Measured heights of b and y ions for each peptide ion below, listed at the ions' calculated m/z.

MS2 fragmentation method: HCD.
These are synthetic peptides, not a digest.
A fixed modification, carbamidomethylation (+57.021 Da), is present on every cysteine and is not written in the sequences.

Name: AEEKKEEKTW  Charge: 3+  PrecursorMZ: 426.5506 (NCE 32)
```
Masse 201.0870 Int. 75 = b(2)
Masse 205.0972 Int. 100 = y(1)
Masse 306.1448 Int. 85 = y(2)
Masse 410.7136 Int. 21 = y(6) 2+
Masse 434.2398 Int. 37 = y(3)
Masse 474.7611 Int. 61 = y(7) 2+
Masse 539.2824 Int. 48 = y(8) 2+
Masse 563.2824 Int. 26 = y(4)
Masse 603.8037 Int. 38 = y(9) 2+
Masse 692.3250 Int. 32 = y(5)
Masse 820.4199 Int. 66 = y(6)
```

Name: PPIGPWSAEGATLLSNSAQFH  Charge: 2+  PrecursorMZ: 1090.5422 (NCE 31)
```
Masse 156.0768 Int. 100 = y(1)
Masse 195.1128 Int. 4 = b(2)
Masse 303.1452 Int. 79 = y(2)
Masse 308.1969 Int. 17 = b(3)
Masse 365.2183 Int. 16 = b(4)
Masse 431.2037 Int. 21 = y(3)
Masse 462.2711 Int. 1 = b(5)
Masse 502.2408 Int. 17 = y(4)
Masse 589.2729 Int. 18 = y(5)
Masse 648.3504 Int. 12 = b(6)
Masse 703.3158 Int. 13 = y(6)
Masse 735.3824 Int. 9 = b(7)
Masse 790.3478 Int. 38 = y(7)
Masse 806.4196 Int. 13 = b(8)
Masse 903.4319 Int. 18 = y(8)
Masse 908.4366 Int. 4 = y(17) 2+
Masse 935.4622 Int. 23 = b(9)
Masse 936.9474 Int. 3 = y(18) 2+
Masse 992.4836 Int. 6 = b(10)
Masse 993.4894 Int. 3 = y(19) 2+
Masse 1016.5160 Int. 10 = y(9)
Masse 1042.0157 Int. 15 = y(20) 2+
Masse 1063.5208 Int. 17 = b(11)
Masse 1117.5636 Int. 10 = y(10)
Masse 1164.5684 Int. 17 = b(12)
Masse 1188.6007 Int. 4 = y(11)
Masse 1245.6222 Int. 12 = y(12)
Masse 1277.6525 Int. 23 = b(13)
Masse 1374.6648 Int. 6 = y(13)
Masse 1390.7366 Int. 24 = b(14)
Masse 1445.7019 Int. 6 = y(14)
Masse 1477.7686 Int. 6 = b(15)
Masse 1532.7340 Int. 4 = y(15)
Masse 1591.8115 Int. 3 = b(16)
Masse 1749.8806 Int. 4 = b(18)
Masse 1815.8661 Int. 2 = y(17)
Masse 1872.8875 Int. 2 = y(18)
Masse 1877.9392 Int. 3 = b(19)
```

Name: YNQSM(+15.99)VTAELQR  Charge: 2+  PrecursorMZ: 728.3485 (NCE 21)
```
Masse 175.1190 Int. 25 = y(1)
Masse 278.1135 Int. 36 = b(2)
Masse 303.1775 Int. 26 = y(2)
Masse 406.1721 Int. 44 = b(3)
Masse 416.2616 Int. 32 = y(3)
Masse 493.2041 Int. 17 = b(4)
Masse 545.3042 Int. 45 = y(4)
Masse 589.7953 Int. 88 = y(10) 2+
Masse 616.3413 Int. 43 = y(5)
Masse 640.2396 Int. 20 = b(5)
Masse 646.8168 Int. 37 = y(11) 2+
Masse 717.3890 Int. 100 = y(6)
Masse 739.3079 Int. 28 = b(6)
Masse 816.4574 Int. 50 = y(7)
Masse 840.3557 Int. 12 = b(7)
Masse 911.3928 Int. 16 = b(8)
Masse 963.4928 Int. 40 = y(8)
Masse 1040.4353 Int. 16 = b(9)
Masse 1050.5248 Int. 98 = y(9)
Masse 1153.5194 Int. 10 = b(10)
Masse 1178.5834 Int. 32 = y(10)
Masse 1281.5780 Int. 12 = b(11)
```

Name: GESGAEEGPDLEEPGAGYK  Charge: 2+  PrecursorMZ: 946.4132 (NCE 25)
```
Masse 147.1128 Int. 6 = y(1)
Masse 187.0713 Int. 4 = b(2)
Masse 274.1034 Int. 2 = b(3)
Masse 310.1761 Int. 5 = y(2)
Masse 331.1248 Int. 2 = b(4)
Masse 367.1976 Int. 15 = y(3)
Masse 402.1619 Int. 8 = b(5)
Masse 438.2347 Int. 4 = y(4)
Masse 495.2562 Int. 4 = y(5)
Masse 531.2045 Int. 17 = b(6)
Masse 588.2826 Int. 4 = y(11) 2+
Masse 592.3090 Int. 100 = y(6)
Masse 616.7933 Int. 3 = y(12) 2+
Masse 660.2471 Int. 19 = b(7)
Masse 681.3146 Int. 3 = y(13) 2+
Masse 717.2686 Int. 9 = b(8)
Masse 721.3515 Int. 25 = y(7)
Masse 745.8359 Int. 3 = y(14) 2+
Masse 809.8652 Int. 2 = y(16) 2+
Masse 850.3941 Int. 21 = y(8)
Masse 853.3812 Int. 2 = y(17) 2+
Masse 929.3483 Int. 7 = b(10)
Masse 963.4782 Int. 12 = y(9)
Masse 1042.4324 Int. 6 = b(11)
Masse 1078.5051 Int. 4 = y(10)
Masse 1171.4750 Int. 5 = b(12)
Masse 1175.5579 Int. 40 = y(11)
Masse 1232.5793 Int. 71 = y(12)
Masse 1300.5176 Int. 12 = b(13)
Masse 1361.6219 Int. 28 = y(13)
Masse 1490.6646 Int. 13 = y(14)
```

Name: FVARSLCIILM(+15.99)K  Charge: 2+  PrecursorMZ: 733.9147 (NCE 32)
```
Masse 147.1128 Int. 37 = y(1)
Masse 247.1441 Int. 8 = b(2)
Masse 294.1482 Int. 50 = y(2)
Masse 407.2323 Int. 36 = y(3)
Masse 417.7182 Int. 22 = b(7) 2+
Masse 474.2602 Int. 28 = b(8) 2+
Masse 520.3163 Int. 6 = y(4)
Masse 530.8022 Int. 16 = b(9) 2+
Masse 834.4291 Int. 36 = b(7)
Masse 947.5131 Int. 80 = b(8)
Masse 1060.5972 Int. 100 = b(9)
Masse 1173.6813 Int. 70 = b(10)
Masse 1320.7167 Int. 8 = b(11)
```